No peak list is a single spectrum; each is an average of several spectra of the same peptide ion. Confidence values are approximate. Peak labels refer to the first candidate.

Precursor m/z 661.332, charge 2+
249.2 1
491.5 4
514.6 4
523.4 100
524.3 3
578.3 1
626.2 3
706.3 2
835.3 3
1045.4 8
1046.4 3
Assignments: 523.4 y8^2+; 1045.4 y8; 835.3 y6; 1046.4 y8 isotope; 706.3 y5; 249.2 a2; 578.3 y4
Proposed sequence: YIPLEQM[Oxidation]QQR
Probability correct: 0.90
Theoretical neutral mass: 1320.6496 Da | Intensity explained: 90% | Species: Schizosaccharomyces pombe

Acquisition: The sample was taken from Schizosaccharomyces pombe. The spectra were recorded with CID fragmentation. Fragments were measured at unit resolution, so match them within 0.5 m/z.